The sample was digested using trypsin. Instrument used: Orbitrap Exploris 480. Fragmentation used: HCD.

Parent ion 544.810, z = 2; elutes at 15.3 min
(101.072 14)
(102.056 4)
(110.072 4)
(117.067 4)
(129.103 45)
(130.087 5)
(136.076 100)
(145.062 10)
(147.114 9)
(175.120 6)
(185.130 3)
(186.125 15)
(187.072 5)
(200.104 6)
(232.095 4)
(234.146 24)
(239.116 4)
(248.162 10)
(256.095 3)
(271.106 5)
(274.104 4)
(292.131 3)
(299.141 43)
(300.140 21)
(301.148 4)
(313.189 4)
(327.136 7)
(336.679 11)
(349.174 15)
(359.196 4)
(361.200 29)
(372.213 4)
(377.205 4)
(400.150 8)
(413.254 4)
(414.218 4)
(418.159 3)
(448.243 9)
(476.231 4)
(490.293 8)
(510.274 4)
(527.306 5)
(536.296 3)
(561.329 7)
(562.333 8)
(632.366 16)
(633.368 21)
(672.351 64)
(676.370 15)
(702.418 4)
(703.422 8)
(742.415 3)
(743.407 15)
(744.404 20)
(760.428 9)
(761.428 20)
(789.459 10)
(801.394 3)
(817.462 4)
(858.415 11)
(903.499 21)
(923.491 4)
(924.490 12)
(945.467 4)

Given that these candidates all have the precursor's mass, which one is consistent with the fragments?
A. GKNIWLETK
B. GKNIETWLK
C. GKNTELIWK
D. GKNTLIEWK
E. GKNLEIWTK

A, GKNIWLETK. Matching the b and y ions to the spectrum gives 9 for A, 6 for B, 4 for C, 4 for D and 7 for E.

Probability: 99%
What each peak is:
129.103,y1-H2O
903.499,y7
676.370,y5
186.125,b2
789.459,y6
248.162,y2
147.114,y1
490.293,y4
130.087,y1-NH3
102.056,E immonium
377.205,y3
413.254,b4
359.196,y3-H2O
536.296,parent-NH3(2+)
Probable co-eluting peptide: SGSGEPVDWR, 2+, precursor 545.25. Ions: b2 145.062, y1 175.120, b3 232.095, y2 361.200, b5 418.159, y3 476.231, y5 672.351, y6 801.394, y7 858.415